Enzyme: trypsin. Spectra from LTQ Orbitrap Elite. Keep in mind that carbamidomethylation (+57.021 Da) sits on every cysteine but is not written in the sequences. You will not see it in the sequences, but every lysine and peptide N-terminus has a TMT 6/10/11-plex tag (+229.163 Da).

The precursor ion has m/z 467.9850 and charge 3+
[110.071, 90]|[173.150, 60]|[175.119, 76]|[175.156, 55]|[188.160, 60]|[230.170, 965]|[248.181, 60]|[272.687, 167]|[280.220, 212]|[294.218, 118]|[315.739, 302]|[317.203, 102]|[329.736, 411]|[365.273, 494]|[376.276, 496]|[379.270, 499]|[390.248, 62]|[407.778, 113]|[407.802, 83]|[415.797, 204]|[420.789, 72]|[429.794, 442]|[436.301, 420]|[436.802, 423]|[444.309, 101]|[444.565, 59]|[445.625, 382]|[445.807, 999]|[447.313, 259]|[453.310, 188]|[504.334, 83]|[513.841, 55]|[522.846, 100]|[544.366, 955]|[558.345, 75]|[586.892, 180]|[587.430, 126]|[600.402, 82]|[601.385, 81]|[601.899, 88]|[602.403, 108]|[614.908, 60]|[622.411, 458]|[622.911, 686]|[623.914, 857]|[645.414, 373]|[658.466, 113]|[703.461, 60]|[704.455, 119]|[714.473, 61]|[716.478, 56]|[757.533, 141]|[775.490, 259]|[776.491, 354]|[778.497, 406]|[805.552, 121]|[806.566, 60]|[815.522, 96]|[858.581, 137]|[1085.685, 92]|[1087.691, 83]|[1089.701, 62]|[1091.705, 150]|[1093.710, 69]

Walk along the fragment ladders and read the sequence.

Charge 3+ and m/z 467.9850 put the neutral mass of the precursor at 1400.933 Da.

The y ions, taken from the C-terminus, build up from water plus a proton (19.018):
y1 376.276: +357.258 = K(+229.16)
y2 447.313: +71.037 = A
y3 544.366: +97.053 = P
y4 645.414: +101.048 = T
y6 815.522: +170.108 = a gap, perhaps A + V, or G + L/I
Whole peptide (MH+) minus the last y ion: 586.42 = K(+229.16) with the terminal +229.16

Stepping through the b ions from the N-terminus, beginning from a proton (1.007):
b1 587.430: +586.423 = K(+229.16) with the terminal +229.16
b2 658.466: +71.036 = A
b3 757.533: +99.067 = V
b4 858.581: +101.048 = T
From the final b ion to the whole peptide (MH+ minus water): 525.35 = a gap (residues unknown)

KAVTPAK, calculated mass 1400.932 Da, is the peptide that was matched.

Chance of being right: 99%
Identified fragments: 230.170 (cleaved tag) | 272.687 (y3²⁺) | 294.218 (b1²⁺) | 329.736 (b2²⁺) | 376.276 (y1) | 379.270 (b3²⁺) | 420.789 (b4-H2O²⁺) | 429.794 (b4²⁺) | 447.313 (y2) | 513.841 (b6²⁺) | 544.366 (y3) | 587.430 (b1) | 645.414 (y4) | 658.466 (b2) | 757.533 (b3) | 815.522 (y6) | 858.581 (b4)